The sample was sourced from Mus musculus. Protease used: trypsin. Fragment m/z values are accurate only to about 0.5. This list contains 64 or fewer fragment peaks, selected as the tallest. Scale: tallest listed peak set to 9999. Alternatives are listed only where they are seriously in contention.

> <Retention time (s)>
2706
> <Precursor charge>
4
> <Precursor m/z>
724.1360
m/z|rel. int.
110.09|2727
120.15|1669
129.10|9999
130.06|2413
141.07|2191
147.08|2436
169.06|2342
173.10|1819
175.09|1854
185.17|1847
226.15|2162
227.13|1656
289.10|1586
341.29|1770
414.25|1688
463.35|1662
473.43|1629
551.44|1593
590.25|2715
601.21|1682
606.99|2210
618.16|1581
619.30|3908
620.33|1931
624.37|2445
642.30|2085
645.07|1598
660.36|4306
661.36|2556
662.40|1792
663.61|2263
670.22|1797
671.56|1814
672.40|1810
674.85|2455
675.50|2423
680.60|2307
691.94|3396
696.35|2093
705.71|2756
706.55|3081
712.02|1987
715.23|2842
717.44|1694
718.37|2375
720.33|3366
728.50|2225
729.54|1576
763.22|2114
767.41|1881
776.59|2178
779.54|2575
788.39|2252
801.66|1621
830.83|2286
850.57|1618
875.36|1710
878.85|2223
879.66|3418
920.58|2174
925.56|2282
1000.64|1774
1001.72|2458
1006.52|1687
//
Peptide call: KFESPKFNHNLLPSETVHKPELSSK
P(correct): 0.99
Theoretical neutral mass: 2892.5134 Da
Intensity explained: 26%
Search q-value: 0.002
Protein: Tight junction protein 1 (Tjp1, P39447)
Residues: 1539-1563
Taxon: Mus musculus
Observed mass: 2892.515 Da
Order not shown by the fragments: K1-S4, P5-K6, F7-L11, S14-V17, P20-S24
Fragment assignments:
147.08 y1
660.36 y6
788.39 y7
925.56 y8
671.56 y12++
776.59 y14++
801.66 y21+++
717.44 b6
728.50 b12++
129.10 y1-H2O
642.30 y6-H2O
1006.52 y9-H2O or y18-H2O++
110.09 imm. H
120.15 imm. F